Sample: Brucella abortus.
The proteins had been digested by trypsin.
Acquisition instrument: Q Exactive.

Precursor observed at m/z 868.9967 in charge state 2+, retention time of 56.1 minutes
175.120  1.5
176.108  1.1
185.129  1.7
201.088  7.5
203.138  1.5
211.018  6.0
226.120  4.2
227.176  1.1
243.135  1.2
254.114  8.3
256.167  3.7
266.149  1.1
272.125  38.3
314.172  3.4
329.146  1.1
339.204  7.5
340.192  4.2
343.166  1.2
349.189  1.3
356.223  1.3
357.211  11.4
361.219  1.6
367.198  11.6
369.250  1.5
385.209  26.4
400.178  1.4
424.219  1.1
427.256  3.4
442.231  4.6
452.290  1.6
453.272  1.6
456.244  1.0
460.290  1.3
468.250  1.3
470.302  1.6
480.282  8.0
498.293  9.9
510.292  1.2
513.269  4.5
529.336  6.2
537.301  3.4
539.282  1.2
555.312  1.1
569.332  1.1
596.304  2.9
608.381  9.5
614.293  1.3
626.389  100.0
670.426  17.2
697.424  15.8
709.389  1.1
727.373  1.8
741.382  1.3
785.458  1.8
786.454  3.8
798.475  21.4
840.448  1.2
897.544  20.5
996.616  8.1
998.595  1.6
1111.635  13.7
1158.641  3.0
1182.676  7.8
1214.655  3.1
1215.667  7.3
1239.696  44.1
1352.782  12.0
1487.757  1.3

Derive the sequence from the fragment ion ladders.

Precursor m/z 868.9967 at 2+ works out to 1735.979 Da neutral mass.

Reading the y ions from the C-terminus, with water plus a proton (19.018) as the start:
y(n) 529.336: +510.318 = a gap, left open
y(n) 626.389: +97.053 = P
y(n) 697.424: +71.035 = A
y(n) 798.475: +101.051 = T
y(n) 897.544: +99.069 = V
y(n) 996.616: +99.072 = V
y(n) 1111.635: +115.019 = D
y(n) 1182.676: +71.041 = A
y(n) 1239.696: +57.020 = G
y(n) 1352.782: +113.086 = L/I
From the final y ion to the full peptide (MH+): 384.20 = a gap, left open

Start at 1.007 (a proton) and follow the b series from the N-terminus:
b2 201.088: +200.081 = a gap, perhaps A + E
b3 272.125: +71.037 = A
b4 385.209: +113.084 = L/I
b5 498.293: +113.084 = L/I
b6 555.312: +57.019 = G
b(n) 741.382: +186.070 = a gap, perhaps W, or A + D, or E + G
b(n) 840.448: +99.066 = V

That gives [gap 200.081]ALLGADVVTAP[gap 510.318]; these steps do not settle the rest. L = Leu or Ile.

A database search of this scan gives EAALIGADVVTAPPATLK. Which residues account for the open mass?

200.081 = EA (calculated 200.080)
510.318 = PATLK (calculated 510.317)
Its calculated mass is 1735.972 Da, and the precursor gives 1735.979.

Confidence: near certain
Peak assignments: 185.129 = internal AL, 201.088 = b2, 227.176 = internal LI, 254.114 = b3-H2O, 256.167 = internal AAL, 266.149 = internal APP, 272.125 = b3, 314.172 = internal DVV, 357.211 = a4, 367.198 = b4-H2O, 369.250 = internal AALI, 385.209 = b4, 470.302 = a5, 480.282 = b5-H2O, 498.293 = b5, 529.336 = y5, 537.301 = b6-H2O, 555.312 = b6, 608.381 = y6-H2O, 626.389 = y6, 697.424 = y7, 741.382 = b8, 798.475 = y8, 840.448 = b9, 897.544 = y9, 996.616 = y10, 1111.635 = y11, 1182.676 = y12, 1239.696 = y13, 1352.782 = y14
Probable second peptide in the scan: FTGSQGC[Carbamidomethyl]VLDPIVSVR [z=2] - 175.120 = y1, 361.219 = y3, 460.290 = y4, 670.426 = y6, 785.458 = y7, 1214.655 = y11